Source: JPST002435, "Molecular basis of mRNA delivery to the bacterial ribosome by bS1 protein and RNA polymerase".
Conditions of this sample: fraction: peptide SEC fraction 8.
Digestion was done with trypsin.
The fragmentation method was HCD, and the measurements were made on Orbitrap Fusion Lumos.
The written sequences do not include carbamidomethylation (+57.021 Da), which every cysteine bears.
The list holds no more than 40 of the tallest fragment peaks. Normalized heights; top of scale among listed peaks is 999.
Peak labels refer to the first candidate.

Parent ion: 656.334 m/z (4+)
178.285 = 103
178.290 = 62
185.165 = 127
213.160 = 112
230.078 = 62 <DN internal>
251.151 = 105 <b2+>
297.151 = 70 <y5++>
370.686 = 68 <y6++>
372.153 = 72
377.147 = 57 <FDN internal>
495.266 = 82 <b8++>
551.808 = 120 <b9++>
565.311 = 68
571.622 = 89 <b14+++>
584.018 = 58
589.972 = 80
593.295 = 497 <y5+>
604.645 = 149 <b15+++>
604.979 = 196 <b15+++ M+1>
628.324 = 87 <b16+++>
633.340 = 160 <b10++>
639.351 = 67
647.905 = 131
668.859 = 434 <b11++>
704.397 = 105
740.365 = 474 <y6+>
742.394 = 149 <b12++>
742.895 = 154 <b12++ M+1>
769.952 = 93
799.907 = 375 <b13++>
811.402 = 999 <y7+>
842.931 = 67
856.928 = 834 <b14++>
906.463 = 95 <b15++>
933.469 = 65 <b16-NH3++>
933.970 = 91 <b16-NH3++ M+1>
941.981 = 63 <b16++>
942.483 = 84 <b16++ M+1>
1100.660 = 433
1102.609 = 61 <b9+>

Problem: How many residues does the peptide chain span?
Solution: Length: 22 residues.

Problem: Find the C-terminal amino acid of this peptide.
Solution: Lysine, written K.

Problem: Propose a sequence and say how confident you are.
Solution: HLLPDLHYIYAFDNVAFPYGEK 0.99

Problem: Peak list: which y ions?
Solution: y5, y6 and y7.

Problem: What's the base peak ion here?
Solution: It is y7+ at m/z 811.402: the last 7 residues (AFPYGEK), charge 1+.

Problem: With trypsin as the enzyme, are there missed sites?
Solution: None.